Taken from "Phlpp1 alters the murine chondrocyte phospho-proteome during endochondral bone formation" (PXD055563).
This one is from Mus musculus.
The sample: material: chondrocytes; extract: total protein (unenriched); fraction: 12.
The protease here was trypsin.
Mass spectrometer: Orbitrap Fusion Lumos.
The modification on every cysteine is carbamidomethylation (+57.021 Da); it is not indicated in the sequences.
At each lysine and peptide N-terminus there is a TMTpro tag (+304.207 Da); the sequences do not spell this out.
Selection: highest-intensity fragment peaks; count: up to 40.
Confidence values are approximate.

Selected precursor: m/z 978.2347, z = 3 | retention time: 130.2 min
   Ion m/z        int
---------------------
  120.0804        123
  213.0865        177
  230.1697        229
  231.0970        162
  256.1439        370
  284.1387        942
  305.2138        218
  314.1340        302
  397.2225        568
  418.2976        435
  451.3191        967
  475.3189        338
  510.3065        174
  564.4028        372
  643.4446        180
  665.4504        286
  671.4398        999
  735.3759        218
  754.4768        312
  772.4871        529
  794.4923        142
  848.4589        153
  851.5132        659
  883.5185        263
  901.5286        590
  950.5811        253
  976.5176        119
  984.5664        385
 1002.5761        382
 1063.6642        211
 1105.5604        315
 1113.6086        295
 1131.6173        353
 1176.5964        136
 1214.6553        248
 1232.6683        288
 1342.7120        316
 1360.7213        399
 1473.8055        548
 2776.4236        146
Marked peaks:
451.3191: y(1)
564.4028: y(2)
665.4504: y(3)
794.4923: y(4)
851.5132: y(5)
950.5811: y(6)
1063.6642: y(7)
418.2976: b(1)
475.3189: b(2)
671.4398: b(4)
772.4871: b(5)
901.5286: b(6)
1002.5761: b(7)
1131.6173: b(8)
1232.6683: b(9)
1360.7213: b(10)
1473.8055: b(11)
754.4768: b(5)-H2O
883.5185: b(6)-H2O
984.5664: b(7)-H2O
1113.6086: b(8)-H2O
1214.6553: b(9)-H2O
1342.7120: b(10)-H2O
643.4446: a(4)
213.0865: internal-TE-H2O
231.0970: internal-TE
256.1439: internal-PW-CO
284.1387: internal-PW
397.2225: internal-LPW
510.3065: internal-LPWI
305.2138: tag ion
Peptide call: LGPVTETETQLPWILVGETLK (secure)
Mods: only the fixed ones | Elemental formula: C123[13C]14H224N26[15N]4O39 | Calculated mass: 2931.6818 Da | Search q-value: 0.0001 | Source protein: Small subunit processome component 20 homolog (Utp20, Q5XG71) | Residues: 254-274 | Organism: Mus musculus | Measured neutral mass: 2931.682 Da